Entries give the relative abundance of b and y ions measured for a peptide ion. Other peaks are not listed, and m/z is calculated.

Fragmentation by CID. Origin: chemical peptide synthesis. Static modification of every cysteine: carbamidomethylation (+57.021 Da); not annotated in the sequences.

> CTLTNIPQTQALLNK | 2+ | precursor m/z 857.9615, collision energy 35
261.156: 10 "y2"
262.086: 7 "b2"
374.240: 25 "y3"
375.170: 22 "b3"
394.237: 3 "y7 2+"
458.267: 16 "y8 2+"
476.217: 21 "b4"
487.324: 23 "y4"
506.793: 4 "y9 2+"
558.361: 33 "y5"
563.335: 2 "y10 2+"
590.260: 25 "b5"
620.356: 2 "y11 2+"
670.880: 10 "y12 2+"
686.420: 260 "y6"
703.344: 192 "b6"
727.422: 21 "y13 2+"
787.467: 25 "y7"
800.397: 11 "b7"
915.526: 12 "y8"
928.456: 10 "b8"
1012.579: 1000 "y9"
1029.503: 9 "b9"
1125.663: 86 "y10"
1157.562: 19 "b10"
1228.599: 21 "b11"
1239.706: 74 "y11"
1340.753: 61 "y12"
1341.683: 55 "b12"
1453.837: 10 "y13"
1454.767: 41 "b13"
1568.810: 13 "b14"

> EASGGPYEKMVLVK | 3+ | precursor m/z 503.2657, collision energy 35
147.113: 11 "y1"
180.136: 1 "y3 2+"
201.087: 13 "b2"
229.670: 6 "y4 2+"
246.181: 26 "y2"
288.119: 3 "b3"
295.191: 3 "y5 2+"
345.140: 2 "b4"
359.238: 131 "y6 2+"
359.265: 131 "y3"
402.162: 3 "b5"
423.760: 39 "y7 2+"
458.334: 69 "y4"
460.211: 22 "b9 2+"
525.732: 1 "b10 2+"
553.818: 153 "y9 2+"
575.266: 2 "b11 2+"
582.328: 1000 "y10 2+"
589.374: 26 "y5"
610.839: 700 "y11 2+"
654.355: 448 "y12 2+"
662.278: 3 "b7"
681.342: 2 "b13 2+"
689.874: 6 "y13 2+"
717.469: 3 "y6"
791.321: 1 "b8"
846.512: 1 "y7"
919.416: 1 "b9"

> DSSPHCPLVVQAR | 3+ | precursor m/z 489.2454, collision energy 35
175.119: 58 "y1"
203.066: 51 "b2"
237.145: 115 "y4 2+"
246.156: 49 "y2"
286.679: 115 "y5 2+"
290.098: 10 "b3"
342.624: 24 "b6 2+"
343.221: 17 "y6 2+"
374.215: 246 "y3"
387.151: 58 "b4"
391.748: 59 "y7 2+"
447.692: 643 "b8 2+"
473.283: 1000 "y4"
497.227: 224 "b9 2+"
540.293: 52 "y9 2+"
546.761: 185 "b10 2+"
572.352: 533 "y5"
588.819: 422 "y10 2+"
610.790: 66 "b11 2+"
632.335: 598 "y11 2+"
646.309: 15 "b12 2+"
675.851: 14 "y12 2+"
684.241: 52 "b6"
685.436: 15 "y6"
781.293: 3 "b7"
782.488: 5 "y7"
894.377: 127 "b8"
942.519: 3 "y8"
993.446: 52 "b9"